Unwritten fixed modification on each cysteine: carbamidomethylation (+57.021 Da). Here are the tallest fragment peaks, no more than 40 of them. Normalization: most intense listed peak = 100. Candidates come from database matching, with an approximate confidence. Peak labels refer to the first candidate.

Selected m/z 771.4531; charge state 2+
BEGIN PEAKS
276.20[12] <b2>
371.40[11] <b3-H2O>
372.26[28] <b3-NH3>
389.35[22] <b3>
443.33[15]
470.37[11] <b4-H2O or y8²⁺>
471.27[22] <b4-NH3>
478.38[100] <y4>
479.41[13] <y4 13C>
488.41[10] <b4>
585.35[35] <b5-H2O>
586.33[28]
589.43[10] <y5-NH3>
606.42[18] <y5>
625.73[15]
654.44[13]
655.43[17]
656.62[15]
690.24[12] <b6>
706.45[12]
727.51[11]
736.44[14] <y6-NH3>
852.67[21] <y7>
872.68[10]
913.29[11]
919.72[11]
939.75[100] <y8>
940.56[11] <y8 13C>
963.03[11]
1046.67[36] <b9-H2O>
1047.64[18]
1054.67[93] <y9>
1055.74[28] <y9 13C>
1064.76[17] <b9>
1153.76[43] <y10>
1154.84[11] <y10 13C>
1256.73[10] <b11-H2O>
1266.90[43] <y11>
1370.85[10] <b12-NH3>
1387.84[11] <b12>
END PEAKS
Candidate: QFLVDSVFQPILK(+8), 99%
Chemical formula: C68[13C]6H116N14[15N]2O19
Share of listed intensity explained: 80%
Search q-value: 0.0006
Neutral mass: 1540.892 Da

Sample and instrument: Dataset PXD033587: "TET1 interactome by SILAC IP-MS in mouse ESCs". The sample originates from Mus musculus. Recorded for this sample: material: embryonic stem cells; silac mix: empty vector IP (light) vs Tet1 FLAG IP (heavy). Peptides were generated by digestion with trypsin. Measured on LTQ Orbitrap Velos (CID). Low-resolution MS/MS; allow 0.5 m/z on fragment masses.